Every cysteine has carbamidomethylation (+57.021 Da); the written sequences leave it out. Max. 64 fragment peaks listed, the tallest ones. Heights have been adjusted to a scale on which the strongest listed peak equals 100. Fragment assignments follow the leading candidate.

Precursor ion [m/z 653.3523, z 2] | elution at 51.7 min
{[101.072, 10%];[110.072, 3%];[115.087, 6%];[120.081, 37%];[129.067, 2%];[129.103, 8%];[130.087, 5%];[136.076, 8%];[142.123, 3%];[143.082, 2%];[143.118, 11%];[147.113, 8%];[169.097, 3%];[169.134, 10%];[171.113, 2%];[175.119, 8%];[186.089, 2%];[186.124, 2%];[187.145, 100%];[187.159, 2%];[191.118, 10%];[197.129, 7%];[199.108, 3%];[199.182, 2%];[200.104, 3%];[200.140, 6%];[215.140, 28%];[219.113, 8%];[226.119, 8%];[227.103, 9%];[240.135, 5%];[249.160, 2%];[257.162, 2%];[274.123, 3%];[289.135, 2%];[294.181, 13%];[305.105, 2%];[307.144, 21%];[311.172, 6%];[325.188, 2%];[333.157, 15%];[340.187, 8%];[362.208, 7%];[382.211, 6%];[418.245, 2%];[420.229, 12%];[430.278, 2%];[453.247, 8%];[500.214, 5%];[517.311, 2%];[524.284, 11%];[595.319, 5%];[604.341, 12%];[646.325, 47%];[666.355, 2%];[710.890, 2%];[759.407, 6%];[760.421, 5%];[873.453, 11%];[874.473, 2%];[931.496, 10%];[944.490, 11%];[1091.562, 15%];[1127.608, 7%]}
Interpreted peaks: 147.113 y(1)+ +K, 307.144 y(2)+ +C, 420.229 y(3)+ +I, 646.325 y(5)+ +PE, 759.407 y(6)+ +L, 873.453 y(7)+ +N, 944.490 y(8)+ +A, 1091.562 y(9)+ +F, 215.140 b(2)+ +TI, 362.208 b(3)+ +F, 129.103 y(1)-H2O+, 130.087 y(1)-NH3+, 289.135 y(2)-H2O+, 197.129 b(2)-H2O+, 187.145 a(2)+, 186.089 int. AN, 191.118 int. FA-CO, 199.108 int. PE-CO, 219.113 int. FA, 227.103 int. PE, 274.123 int. IC, 325.188 int. NLP, 333.157 int. FAN, 340.187 int. LPE, 120.081 immonium F
Peptide matches:
- TIFANLPEICK [almost certain]
Mods: only the fixed ones; Chemical formula: C59H96N14O17S; Calculated mass: 1304.6799 Da; Precursor error: +7.8 ppm; Explained intensity: 65%; Backbone bonds with an ion: 8 of 10; Protein's organism: Sordaria macrospora; Neutral mass: 1304.690 Da; Order taken from the database: T1-I2, P7-E8

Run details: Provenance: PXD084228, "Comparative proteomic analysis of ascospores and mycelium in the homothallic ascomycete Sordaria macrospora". Taxonomy: Sordaria macrospora. The sample: genotype: wild type; medium: SWG medium. For digestion, trypsin was used. Run on Q Exactive HF, fragmented with HCD.